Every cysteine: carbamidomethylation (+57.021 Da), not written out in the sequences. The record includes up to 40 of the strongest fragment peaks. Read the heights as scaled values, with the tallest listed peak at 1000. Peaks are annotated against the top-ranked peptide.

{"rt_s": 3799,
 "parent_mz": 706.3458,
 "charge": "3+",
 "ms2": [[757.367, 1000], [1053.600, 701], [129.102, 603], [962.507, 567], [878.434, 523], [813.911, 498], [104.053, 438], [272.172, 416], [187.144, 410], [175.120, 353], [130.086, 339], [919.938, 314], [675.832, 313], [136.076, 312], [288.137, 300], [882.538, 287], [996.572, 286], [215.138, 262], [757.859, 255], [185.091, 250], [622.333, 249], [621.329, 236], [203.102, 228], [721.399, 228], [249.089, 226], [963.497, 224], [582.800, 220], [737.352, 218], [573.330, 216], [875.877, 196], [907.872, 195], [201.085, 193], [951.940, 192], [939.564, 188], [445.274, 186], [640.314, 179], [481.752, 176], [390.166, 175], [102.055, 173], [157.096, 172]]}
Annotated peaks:
- y1 +R, 175.120
- y6, 737.352
- y8 +PK, 962.507
- y8^2+, 481.752
- y10^2+ +TT, 582.800
- y11^2+ +D, 640.314
- y12^2+ +A, 675.832
- y13^2+ +Y, 757.367
- y14^2+ +L, 813.911
- y15^2+ +E, 878.434
- y16^2+ +M[Oxidation], 951.940
- b2 +IT, 215.138
- a2, 187.144
- int(TT-H2O), 185.091
- int(AE), 201.085
- int(TT), 203.102
- int(TM[Oxidation]), 249.089
- int(M[Oxidation]EL), 390.166
- imm E, 102.055
- imm M, 104.053
- imm Y, 136.076
Top hit: ITM[Oxidation]ELYADTTPKTAENFR - very high
Mods: oxidation on M3
Elemental formula: C92H145N23O32S
Monoisotopic mass: 2116.0147 Da
Precursor error: +0.4 ppm
Intensity explained: 55%
Protein: Peptidyl-prolyl cis-trans isomerase (AXG93_3932s1030, A0A176VHH1)
Residues: 23-40
Taxon: Marchantia polymorpha
Residues whose order the peaks leave open: I1-T2, P11-K12, T13-F17

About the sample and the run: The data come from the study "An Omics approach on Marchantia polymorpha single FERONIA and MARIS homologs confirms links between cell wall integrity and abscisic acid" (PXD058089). Species of origin: Marchantia polymorpha. The peptides come from proteins digested with trypsin. The mass spectrometer used was Q Exactive Plus, with HCD as the fragmentation method.